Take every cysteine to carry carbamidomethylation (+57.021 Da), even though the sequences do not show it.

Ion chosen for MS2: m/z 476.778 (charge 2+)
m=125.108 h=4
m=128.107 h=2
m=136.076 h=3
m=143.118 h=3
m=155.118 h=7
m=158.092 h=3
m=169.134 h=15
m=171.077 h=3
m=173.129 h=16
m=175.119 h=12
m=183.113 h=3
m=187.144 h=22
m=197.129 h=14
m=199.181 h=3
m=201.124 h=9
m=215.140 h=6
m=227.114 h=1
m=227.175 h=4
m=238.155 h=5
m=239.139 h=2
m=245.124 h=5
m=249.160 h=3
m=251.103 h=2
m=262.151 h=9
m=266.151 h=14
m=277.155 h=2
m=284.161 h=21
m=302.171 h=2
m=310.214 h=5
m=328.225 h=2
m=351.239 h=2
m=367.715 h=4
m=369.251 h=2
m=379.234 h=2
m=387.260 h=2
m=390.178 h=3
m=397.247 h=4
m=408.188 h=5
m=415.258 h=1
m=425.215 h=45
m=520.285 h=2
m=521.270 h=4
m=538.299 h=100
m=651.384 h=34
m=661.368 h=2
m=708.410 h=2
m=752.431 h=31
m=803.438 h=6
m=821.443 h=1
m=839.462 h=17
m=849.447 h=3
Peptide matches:
  LSTILYSR - 99%
PTMs: none
Monoisotopic mass: 951.5389 Da
Cleavages seen: 7 of 7
Source protein: Proteasome subunit beta type-1 (PSMB1, P20618)
Location: 120-127
Protein's organism: Homo sapiens
Neutral mass: 951.541 Da
Order taken from the database: none
Identified fragments: 538.299 = y(4), 425.215 = y(3), 651.384 = y(5), 752.431 = y(6), 187.144 = internal TI-CO, 284.161 = b(3)-H2O, 839.462 = y(7), 173.129 = a(2), 197.129 = internal TI-H2O, 175.119 = y(1), 262.151 = y(2), 201.124 = b(2), 215.140 = internal TI, 408.188 = y(3)-NH3, 245.124 = y(2)-NH3, 310.214 = internal TIL-H2O, 367.715 = y(6)-H2O^2, 227.175 = internal IL, 521.270 = y(4)-NH3, 397.247 = b(4)-H2O, 183.113 = b(2)-H2O, 199.181 = internal IL-CO, 136.076 = immonium Y, 249.160 = internal LY-CO, 158.092 = y(1)-NH3, 277.155 = internal LY, 302.171 = b(3), 328.225 = internal TIL, 251.103 = internal YS, 520.285 = y(4)-H2O, 387.260 = a(4), 415.258 = b(4)

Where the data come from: Sample: Homo sapiens. Fragmented by HCD.